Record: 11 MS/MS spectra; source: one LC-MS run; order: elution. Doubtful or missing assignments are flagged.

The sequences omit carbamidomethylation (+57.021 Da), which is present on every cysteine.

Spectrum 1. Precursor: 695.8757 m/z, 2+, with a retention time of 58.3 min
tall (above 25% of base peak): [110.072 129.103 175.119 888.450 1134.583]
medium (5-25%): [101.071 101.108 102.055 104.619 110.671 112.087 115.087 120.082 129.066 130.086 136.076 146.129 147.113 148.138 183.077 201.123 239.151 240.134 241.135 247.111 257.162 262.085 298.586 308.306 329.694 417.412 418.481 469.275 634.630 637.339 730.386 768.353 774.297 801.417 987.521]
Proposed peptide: KQFVSAGQEVAAR
Conf.: very strong
Competing matches: none
Intensity explained: 38%; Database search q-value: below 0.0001; Measured neutral mass: 1389.737 Da; Residues the ladder does not order: K1-Q2, G7-A12
Peaks accounted for: Q immonium 101.071, a1 101.108, E immonium 102.055, R-NH3 immonium 112.087, F immonium 120.082, y1 175.119, b2-H2O 239.151, b2-NH3 240.134, b2 257.162, y7 730.386, y8 801.417, y9 888.450, y10 987.521, y11 1134.583

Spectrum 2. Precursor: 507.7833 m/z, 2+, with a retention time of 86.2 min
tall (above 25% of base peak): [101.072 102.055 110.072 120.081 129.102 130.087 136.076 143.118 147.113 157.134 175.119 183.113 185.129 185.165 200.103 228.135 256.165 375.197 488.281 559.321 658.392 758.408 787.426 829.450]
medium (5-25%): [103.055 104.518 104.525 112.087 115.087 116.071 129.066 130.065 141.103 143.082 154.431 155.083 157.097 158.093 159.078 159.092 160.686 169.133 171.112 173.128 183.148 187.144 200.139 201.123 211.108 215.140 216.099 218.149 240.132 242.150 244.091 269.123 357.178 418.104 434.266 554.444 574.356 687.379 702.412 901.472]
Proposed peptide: LNEVALAER
Conf.: very strong
Competing matches: none
Intensity explained: 31%; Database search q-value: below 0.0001; Measured neutral mass: 1013.552 Da; Residues the ladder does not order: A7-E8
Peaks accounted for: E immonium 102.055, R-NH3 immonium 112.087, y1-NH3 158.093, y1 175.119, a2 200.139, b2-NH3 211.108, b2 228.135, internal-ALA 256.165, b3 357.178, y3 375.197, y4 488.281, y5 559.321, y6 658.392, y7 787.426, y8 901.472

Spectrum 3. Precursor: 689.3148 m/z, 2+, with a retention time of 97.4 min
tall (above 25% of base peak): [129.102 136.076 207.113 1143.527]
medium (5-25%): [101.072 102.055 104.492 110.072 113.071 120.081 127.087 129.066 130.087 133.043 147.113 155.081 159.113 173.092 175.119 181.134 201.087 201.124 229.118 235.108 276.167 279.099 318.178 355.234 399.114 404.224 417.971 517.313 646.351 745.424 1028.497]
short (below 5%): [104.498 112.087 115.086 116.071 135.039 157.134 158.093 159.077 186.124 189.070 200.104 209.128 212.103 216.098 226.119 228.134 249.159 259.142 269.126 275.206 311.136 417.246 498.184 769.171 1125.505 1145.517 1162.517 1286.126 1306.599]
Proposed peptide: TNAEFFDM[Oxidation]MKK
Conf.: weak
Competing matches: TNAEFFDMM[Oxidation]KK (very weak)
The fragments leave the site open.
Measured neutral mass: 1376.615 Da
Peaks accounted for (best match): E immonium 102.055, F immonium 120.081, y1-H2O 129.102, y1-NH3 130.087, y1 147.113, b2 216.098, a3 259.142, b3-H2O 269.126, y2 275.206, y9-NH3 1145.517, y9 1162.517

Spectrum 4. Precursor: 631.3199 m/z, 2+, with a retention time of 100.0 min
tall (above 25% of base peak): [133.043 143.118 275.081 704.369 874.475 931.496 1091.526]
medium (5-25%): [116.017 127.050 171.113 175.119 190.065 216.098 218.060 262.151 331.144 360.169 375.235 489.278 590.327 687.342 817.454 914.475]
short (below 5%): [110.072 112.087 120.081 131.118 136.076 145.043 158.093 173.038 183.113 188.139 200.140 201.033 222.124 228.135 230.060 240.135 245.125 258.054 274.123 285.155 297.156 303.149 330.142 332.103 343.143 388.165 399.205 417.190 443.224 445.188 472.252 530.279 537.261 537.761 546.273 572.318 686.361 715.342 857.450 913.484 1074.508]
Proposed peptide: GLCGGLNTNISR
Conf.: very strong
Competing matches: none
Intensity explained: 90%; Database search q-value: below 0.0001; Measured neutral mass: 1260.625 Da; Residues the ladder does not order: G1-L2
Peaks accounted for: R-NH3 immonium 112.087, C(cam) immonium 133.043, a2 143.118, y1-NH3 158.093, b2 171.113, y1 175.119, internal-CG-CO 190.065, internal-LN-CO 200.140, internal-NT 216.098, internal-CG 218.060, internal-LN 228.135, y2-NH3 245.125, y2 262.151, internal-LC 274.123, internal-CGG 275.081, internal-GLN 285.155, a3 303.149, internal-NTN 330.142, b3 331.144, a4 360.169, y3 375.235, b4 388.165, a5 417.190, internal-LNTN 443.224, b5 445.188, y4-NH3 472.252, y4 489.278, y10-H2O^2 537.261, y10^2 546.273, y5-H2O 572.318, y5 590.327, y6-H2O 686.361, y6-NH3 687.342, y6 704.369, y7 817.454, y8-NH3 857.450, y8 874.475, y9-H2O 913.484, y9-NH3 914.475, y9 931.496, y10-NH3 1074.508, y10 1091.526

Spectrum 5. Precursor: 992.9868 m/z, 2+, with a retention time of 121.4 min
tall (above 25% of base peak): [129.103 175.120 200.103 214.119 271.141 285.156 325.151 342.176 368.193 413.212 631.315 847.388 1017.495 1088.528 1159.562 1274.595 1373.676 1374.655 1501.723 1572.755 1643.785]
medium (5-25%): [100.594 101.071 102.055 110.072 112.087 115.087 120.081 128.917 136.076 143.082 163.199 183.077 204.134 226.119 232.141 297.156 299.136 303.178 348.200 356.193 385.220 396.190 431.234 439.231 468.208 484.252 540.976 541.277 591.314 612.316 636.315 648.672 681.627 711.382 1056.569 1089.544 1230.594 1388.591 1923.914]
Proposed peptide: AQAAAAQVDAAGITDAEQAGR
Conf.: very strong
Competing matches: none
Intensity explained: 73%; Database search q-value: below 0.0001; Measured neutral mass: 1983.959 Da; Residues the ladder does not order: A1-Q2, G12-I13, T14-D15, A16-E17
Peaks accounted for: Q immonium 101.071, E immonium 102.055, R-NH3 immonium 112.087, internal-AA-CO 115.087, internal-AA 143.082, y1 175.120, b2-NH3 183.077, b2 200.103, internal-AAA 214.119, y2 232.141, b3 271.141, internal-AAAA 285.156, y3 303.178, b4-NH3 325.151, b4 342.176, a5 385.220, b5-NH3 396.190, b5 413.212, y4 431.234, b6 484.252, b7 612.316, y6 631.315, b8 711.382, y8 847.388, y10 1017.495, y11 1088.528, y12 1159.562, y13 1274.595, y14 1373.676, y15 1501.723, y16 1572.755, y17 1643.785

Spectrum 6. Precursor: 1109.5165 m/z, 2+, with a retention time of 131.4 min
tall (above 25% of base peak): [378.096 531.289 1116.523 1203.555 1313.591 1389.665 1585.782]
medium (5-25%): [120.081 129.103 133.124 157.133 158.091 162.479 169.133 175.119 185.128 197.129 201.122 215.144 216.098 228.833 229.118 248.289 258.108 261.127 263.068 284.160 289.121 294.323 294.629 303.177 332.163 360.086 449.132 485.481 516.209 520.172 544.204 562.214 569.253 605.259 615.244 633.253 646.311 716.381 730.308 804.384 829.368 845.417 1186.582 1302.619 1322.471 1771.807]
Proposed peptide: AIM[Oxidation]DDAPVSVSPNTSADEVQR
Conf.: very strong
Competing matches: none
Intensity explained: 83%; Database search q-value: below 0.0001; Measured neutral mass: 2217.018 Da; Residues the ladder does not order: A1-I2, P12-N13, S15-A16, E18-V19
Peaks accounted for: a2 157.133, y1-NH3 158.091, internal-PV-CO 169.133, y1 175.119, b2 185.128, internal-PV 197.129, internal-EV-CO 201.122, internal-NT 216.098, internal-EV 229.118, internal-IM[Oxidation] 261.127, internal-M[Oxidation]D 263.068, internal-PVS 284.160, y2 303.177, b3 332.163, internal-M[Oxidation]DD 378.096, internal-M[Oxidation]DDA 449.132, y4 531.289, b5-H2O 544.204, b5 562.214, b6-CH4SO 569.253, a6 605.259, b6-H2O 615.244, b6 633.253, y5 646.311, b7 730.308, y7 804.384, b8 829.368, y10 1116.523, y11 1203.555, y12 1302.619, b13 1313.591, y13 1389.665, y15 1585.782

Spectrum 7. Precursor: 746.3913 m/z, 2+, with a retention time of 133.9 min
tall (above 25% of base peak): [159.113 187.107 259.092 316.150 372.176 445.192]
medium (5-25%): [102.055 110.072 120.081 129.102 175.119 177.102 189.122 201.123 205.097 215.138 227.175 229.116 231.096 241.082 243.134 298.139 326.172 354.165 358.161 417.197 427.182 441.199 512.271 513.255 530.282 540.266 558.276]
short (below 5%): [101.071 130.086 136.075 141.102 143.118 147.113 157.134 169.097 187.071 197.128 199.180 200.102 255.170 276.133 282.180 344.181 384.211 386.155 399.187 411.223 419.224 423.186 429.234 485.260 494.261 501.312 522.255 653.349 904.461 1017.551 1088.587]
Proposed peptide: GFAQAIEDKISQGK
Conf.: strong
Competing matches: none
Intensity explained: 17%; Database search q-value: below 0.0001; Measured neutral mass: 1490.768 Da; Residues the ladder does not order: G1-F2, E7-I10, S11-G13
Peaks accounted for: Q immonium 101.071, E immonium 102.055, F immonium 120.081, y1-H2O 129.102, y1-NH3 130.086, y1 147.113, a2 177.102, y2-NH3 187.107, b2 205.097, b3 276.133, y4 419.224, y8 904.461, y9 1017.551, y10 1088.587

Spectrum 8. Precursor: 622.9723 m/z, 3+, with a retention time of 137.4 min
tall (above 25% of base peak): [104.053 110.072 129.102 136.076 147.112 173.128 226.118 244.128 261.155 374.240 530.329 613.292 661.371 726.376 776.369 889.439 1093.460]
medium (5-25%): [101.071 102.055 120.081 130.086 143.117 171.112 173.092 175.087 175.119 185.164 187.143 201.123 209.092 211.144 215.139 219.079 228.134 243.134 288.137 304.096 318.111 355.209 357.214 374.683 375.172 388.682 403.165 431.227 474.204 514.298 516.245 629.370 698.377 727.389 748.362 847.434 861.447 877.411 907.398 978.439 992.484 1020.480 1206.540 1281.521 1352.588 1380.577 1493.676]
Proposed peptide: IPTREEYMADMGVINK
Conf.: very strong
Competing matches: none
Intensity explained: 60%; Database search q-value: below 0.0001; Measured neutral mass: 1865.895 Da; Residues the ladder does not order: T3-E6, A9-D10, G12-V13
Peaks accounted for: E immonium 102.055, M immonium 104.053, y1-H2O 129.102, y1-NH3 130.086, Y immonium 136.076, y1 147.112, b2 211.144, internal-IN 228.134, y2-NH3 244.128, y2 261.155, internal-MGV 288.137, internal-DMG 304.096, internal-MAD 318.111, internal-PTR 355.209, y3-NH3 357.214, y3 374.240, internal-DMGV 403.165, y5 530.329, internal-PTREE 613.292, y6 661.371, a6 698.377, b6 726.376, y8 847.434, a7 861.447, y15^2 877.411, b7 889.439, a8 992.484, b8 1020.480, b10 1206.540, b13 1493.676

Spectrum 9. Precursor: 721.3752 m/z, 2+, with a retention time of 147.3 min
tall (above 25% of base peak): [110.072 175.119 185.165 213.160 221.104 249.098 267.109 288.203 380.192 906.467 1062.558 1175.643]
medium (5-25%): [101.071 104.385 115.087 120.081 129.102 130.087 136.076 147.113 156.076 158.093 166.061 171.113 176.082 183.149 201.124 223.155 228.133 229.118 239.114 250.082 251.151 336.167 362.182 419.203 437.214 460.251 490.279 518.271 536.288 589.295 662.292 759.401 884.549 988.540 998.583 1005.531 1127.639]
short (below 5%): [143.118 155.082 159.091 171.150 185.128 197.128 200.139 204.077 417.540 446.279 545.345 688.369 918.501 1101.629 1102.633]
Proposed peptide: EHIGVFAVEGDLR
Conf.: very strong
Competing matches: none
Intensity explained: 67%; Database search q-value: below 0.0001; Measured neutral mass: 1440.736 Da; Residues the ladder does not order: E1-H2, G10-D11
Peaks accounted for: H immonium 110.072, F immonium 120.081, internal-IG-CO 143.118, y1-NH3 158.093, internal-IG 171.113, y1 175.119, internal-VE-CO 201.124, internal-HI-CO 223.155, internal-VE 229.118, a2 239.114, b2-H2O 249.098, internal-HI 251.151, b2 267.109, y2 288.203, b3-H2O 362.182, b3 380.192, b4-H2O 419.203, b4 437.214, y4 460.251, b5-H2O 518.271, b5 536.288, y5 589.295, y6 688.369, y7 759.401, y8 906.467, y9 1005.531, y10 1062.558, y11 1175.643

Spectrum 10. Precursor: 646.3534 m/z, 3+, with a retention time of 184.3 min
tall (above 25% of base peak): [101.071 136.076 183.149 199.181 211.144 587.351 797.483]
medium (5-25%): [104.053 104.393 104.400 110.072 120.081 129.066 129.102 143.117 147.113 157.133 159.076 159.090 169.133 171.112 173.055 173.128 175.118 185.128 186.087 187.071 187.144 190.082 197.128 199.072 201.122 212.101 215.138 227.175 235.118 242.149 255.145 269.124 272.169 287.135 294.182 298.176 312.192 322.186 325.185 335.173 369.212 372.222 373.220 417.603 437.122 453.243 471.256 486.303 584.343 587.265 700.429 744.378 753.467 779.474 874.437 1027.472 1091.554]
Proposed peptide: GATGLALQGADGQPLTLTPR
Conf.: very strong
Competing matches: none
Intensity explained: 63%; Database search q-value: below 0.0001; Measured neutral mass: 1936.038 Da; Residues the ladder does not order: G1-A2, T3-G4, L5-A6, Q8-Q13
Peaks accounted for: a2 101.071, b2 129.066, internal-GL-CO 143.117, internal-LA-CO 157.133, internal-TG 159.076, internal-GL 171.112, internal-DG 173.055, y1 175.118, internal-PL-CO 183.149, internal-LA 185.128, internal-QG 186.087, internal-AD 187.071, internal-LT-CO 187.144, internal-LT-H2O 197.128, internal-PL 211.144, b3-H2O 212.101, internal-LT 215.138, internal-LQ 242.149, y2-NH3 255.145, b4-H2O 269.124, y2 272.169, b4 287.135, y5^2 294.182, internal-PLT 312.192, y3 373.220, b6-H2O 453.243, b6 471.256, y4 486.303, b7 584.343, y5 587.351, y6 700.429, y7-H2O 779.474, y7 797.483

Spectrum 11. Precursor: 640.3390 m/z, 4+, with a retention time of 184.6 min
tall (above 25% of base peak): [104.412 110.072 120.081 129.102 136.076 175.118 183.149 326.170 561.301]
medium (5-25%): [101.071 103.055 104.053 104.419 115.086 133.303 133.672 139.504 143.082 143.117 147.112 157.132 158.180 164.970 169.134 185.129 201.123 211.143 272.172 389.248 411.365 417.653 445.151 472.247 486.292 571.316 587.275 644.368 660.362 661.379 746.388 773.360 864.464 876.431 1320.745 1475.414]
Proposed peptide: KLMVNKDDPSQPLDIGFVGDITR
Conf.: weak
Competing matches: none
Measured neutral mass: 2557.327 Da
Peaks accounted for: Q immonium 101.071, M immonium 104.053, F immonium 120.081, y1 175.118, internal-PLD 326.170, y3 389.248, y5 561.301, y6 660.362, y8 864.464

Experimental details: Organism: Bordetella bronchiseptica. The sample: material: cells; medium: Stainer-Scholte medium. The protease used was trypsin. Mass spectrometer used: Q Exactive.